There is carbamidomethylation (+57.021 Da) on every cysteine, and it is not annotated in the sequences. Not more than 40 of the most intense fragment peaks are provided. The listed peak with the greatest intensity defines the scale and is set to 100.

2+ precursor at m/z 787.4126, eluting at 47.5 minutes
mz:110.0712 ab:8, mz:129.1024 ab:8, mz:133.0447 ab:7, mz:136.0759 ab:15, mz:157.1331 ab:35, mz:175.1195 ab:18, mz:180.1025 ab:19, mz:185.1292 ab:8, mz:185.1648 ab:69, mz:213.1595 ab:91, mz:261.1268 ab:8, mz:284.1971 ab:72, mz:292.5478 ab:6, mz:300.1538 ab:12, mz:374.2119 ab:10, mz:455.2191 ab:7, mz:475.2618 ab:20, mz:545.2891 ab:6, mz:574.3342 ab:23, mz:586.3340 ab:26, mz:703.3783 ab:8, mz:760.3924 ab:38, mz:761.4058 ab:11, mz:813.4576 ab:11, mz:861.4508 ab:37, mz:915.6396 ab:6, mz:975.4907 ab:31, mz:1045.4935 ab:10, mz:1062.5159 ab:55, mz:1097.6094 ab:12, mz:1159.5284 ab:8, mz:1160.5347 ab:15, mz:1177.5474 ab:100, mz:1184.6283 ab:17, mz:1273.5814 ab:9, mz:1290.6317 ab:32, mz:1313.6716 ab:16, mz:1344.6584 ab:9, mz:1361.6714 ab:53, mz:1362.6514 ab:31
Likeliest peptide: LVAIDSNTGEVTAQR
Match confidence: 0.99
Formula: C65H112N20O25 | Precursor mass error: -0.1 ppm | Share of listed intensity explained: 78% | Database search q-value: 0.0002 | Protein match: Protocadherin-12 (PCDH12, Q9NPG4) | Position in protein: 507-521 | Taxon: Homo sapiens | Measured neutral mass: 1572.811 Da | Peptide ends: one end was not made by the enzyme
Annotated peaks: 157.13 -> AI-28 internal | 175.12 -> y1 | 185.13 -> AI internal | 185.16 -> a2 | 213.16 -> b2 | 284.20 -> b3 | 300.15 -> AID internal | 374.21 -> y3 | 475.26 -> y4 | 574.33 -> y5 | 703.38 -> y6 | 760.39 -> y7 | 861.45 -> y8 | 975.49 -> y9 | 1045.49 -> y10-17 | 1062.52 -> y10 | 1159.53 -> y11-18 | 1160.53 -> y11-17 | 1177.55 -> y11 | 1273.58 -> y12-17 | 1290.63 -> y12 | 1344.66 -> y13-17 | 1361.67 -> y13

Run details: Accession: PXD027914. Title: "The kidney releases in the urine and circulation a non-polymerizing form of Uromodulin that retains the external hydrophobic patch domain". Organism(s): Homo sapiens. Recorded for this sample: material: urine; method: Orbitrap Exploris 480, FAIMS 3 compensation voltages, 180 min gradient. The digesting enzyme was trypsin. Fragmented using HCD.